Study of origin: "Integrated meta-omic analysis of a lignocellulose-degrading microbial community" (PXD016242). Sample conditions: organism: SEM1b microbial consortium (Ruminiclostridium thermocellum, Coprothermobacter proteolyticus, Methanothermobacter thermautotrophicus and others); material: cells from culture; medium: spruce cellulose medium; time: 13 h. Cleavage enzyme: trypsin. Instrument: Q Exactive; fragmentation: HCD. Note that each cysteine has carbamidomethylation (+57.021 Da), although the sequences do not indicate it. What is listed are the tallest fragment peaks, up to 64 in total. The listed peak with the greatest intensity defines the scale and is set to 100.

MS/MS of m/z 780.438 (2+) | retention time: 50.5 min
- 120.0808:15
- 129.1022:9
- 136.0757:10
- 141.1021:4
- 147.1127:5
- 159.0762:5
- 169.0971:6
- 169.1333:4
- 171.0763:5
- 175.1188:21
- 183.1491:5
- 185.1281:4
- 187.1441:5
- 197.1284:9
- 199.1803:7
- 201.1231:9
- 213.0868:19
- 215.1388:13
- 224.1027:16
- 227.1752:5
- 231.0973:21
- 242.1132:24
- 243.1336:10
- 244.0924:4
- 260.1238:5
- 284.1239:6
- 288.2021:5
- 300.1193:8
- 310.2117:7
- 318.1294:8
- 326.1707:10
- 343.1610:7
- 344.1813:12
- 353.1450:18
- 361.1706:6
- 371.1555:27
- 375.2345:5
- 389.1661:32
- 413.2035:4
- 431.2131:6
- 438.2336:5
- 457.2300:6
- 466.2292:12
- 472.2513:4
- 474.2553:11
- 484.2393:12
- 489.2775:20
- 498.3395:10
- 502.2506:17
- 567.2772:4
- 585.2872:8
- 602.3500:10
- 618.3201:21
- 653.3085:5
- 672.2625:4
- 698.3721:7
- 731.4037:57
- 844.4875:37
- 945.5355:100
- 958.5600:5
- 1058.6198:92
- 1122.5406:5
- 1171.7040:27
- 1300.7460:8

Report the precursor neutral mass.
Neutral mass: 1558.861 Da; formula: (m/z − 1.00728) × 2.

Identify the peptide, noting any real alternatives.
ASTEIITIIENSIR 99%

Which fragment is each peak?
b(2) = 159.0762, y(1) = 175.1188, int. IT-CO = 187.1441, int. IT-H2O = 197.1284, int. II-CO = 199.1803, int. SI = 201.1231, int. TE-H2O = 213.0868, int. IT = 215.1388, int. II = 227.1752, int. TE = 231.0973, b(3)-H2O = 242.1132, int. EI = 243.1336, int. EN = 244.0924, b(3) = 260.1238, y(2) = 288.2021, int. STE-H2O = 300.1193, int. STE = 318.1294, int. TEI-H2O = 326.1707, int. TEI = 344.1813, a(4) = 361.1706, b(4)-H2O = 371.1555, y(3) = 375.2345, b(4) = 389.1661, int. STEI = 431.2131, y(4)-NH3 = 472.2513, a(5) = 474.2553, b(5)-H2O = 484.2393, y(4) = 489.2775, b(5) = 502.2506, y(5) = 618.3201, b(7)-H2O = 698.3721, y(6) = 731.4037, y(7) = 844.4875, y(8) = 945.5355, y(9) = 1058.6198, y(10) = 1171.7040, y(11) = 1300.7460

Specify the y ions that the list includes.
y1, y2, y3, y4, y5, y6, y7, y8, y9, y10 and y11.

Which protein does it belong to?
SGNH hydrolase-type esterase domain-containing protein (Cthe_1364, A3DF67, Acetivibrio thermocellus), residues 173 to 186.